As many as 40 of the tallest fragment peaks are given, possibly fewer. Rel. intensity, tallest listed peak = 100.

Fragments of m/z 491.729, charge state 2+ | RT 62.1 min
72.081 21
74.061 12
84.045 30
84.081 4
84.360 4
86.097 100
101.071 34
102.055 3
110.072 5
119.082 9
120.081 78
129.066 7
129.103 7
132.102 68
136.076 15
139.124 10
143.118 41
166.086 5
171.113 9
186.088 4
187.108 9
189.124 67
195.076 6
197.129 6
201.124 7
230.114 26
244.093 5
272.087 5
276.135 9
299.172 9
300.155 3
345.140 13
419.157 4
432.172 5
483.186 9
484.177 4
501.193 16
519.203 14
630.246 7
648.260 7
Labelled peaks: 74.061 [a1]; 84.045 [imm. Q-NH3]; 86.097 [imm. L/I]; 101.071 [imm. Q]; 120.081 [imm. F]; 132.102 [y1]; 171.113 [y2-H2O]; 186.088 [internal-QG]; 189.124 [y2]; 230.114 [b2]; 244.093 [internal-QD]; 276.135 [internal-FQ]; 299.172 [y3-H2O]; 300.155 [y3-NH3]; 345.140 [b3]; 432.172 [b4]; 501.193 [b5-H2O]; 519.203 [b5]; 648.260 [b6-H2O]
Candidate sequences:
#1 TQDSSFQGL, 0.99
Modifications: none; Chemical formula: C41H63N11O17; Protein: Zinc finger protein 354A (ZNF354A, O60765); Residues: 99-107; Precursor neutral mass: 981.443 Da

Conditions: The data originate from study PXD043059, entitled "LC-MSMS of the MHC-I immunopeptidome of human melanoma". Origin (species): Homo sapiens. Recorded for this sample: extract: MHC class I immunoprecipitated peptides. No protease digestion was performed before the peptides were measured. Measurements were performed with orbitrap as the instrument.